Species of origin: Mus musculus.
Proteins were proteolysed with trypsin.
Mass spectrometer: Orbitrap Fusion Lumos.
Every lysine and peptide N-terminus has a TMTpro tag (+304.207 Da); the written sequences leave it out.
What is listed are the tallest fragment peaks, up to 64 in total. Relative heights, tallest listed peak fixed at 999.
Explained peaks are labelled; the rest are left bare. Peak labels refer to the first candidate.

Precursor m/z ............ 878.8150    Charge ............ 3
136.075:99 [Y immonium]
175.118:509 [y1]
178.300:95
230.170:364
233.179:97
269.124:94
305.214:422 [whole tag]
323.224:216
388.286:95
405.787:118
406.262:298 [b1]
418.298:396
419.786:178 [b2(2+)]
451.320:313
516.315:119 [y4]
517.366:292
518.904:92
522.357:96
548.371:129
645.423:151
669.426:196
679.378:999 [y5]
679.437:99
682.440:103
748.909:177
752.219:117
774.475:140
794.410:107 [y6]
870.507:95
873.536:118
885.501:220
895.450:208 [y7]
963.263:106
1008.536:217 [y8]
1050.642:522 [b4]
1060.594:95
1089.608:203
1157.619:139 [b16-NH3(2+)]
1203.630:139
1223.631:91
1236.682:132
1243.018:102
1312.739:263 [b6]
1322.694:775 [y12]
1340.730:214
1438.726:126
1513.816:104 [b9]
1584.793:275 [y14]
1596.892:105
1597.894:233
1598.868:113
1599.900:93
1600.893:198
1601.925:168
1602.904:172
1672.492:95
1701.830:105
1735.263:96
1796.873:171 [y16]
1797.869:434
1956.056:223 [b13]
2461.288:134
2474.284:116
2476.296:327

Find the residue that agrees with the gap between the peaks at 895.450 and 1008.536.
The two peaks differ by 113.086; this matches leucine or isoleucine (L/I), residue mass 113.084.

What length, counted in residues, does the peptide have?
18 residues.

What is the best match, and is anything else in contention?
- TKPDFDGGSIITDYLVER: 0.99

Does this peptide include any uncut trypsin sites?
Missed sites: 0.

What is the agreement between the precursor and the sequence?
Against the calculated m/z of 878.8139, the error is +1.3 ppm.

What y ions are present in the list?
y1, y4, y5, y6, y7, y8, y12, y14 and y16.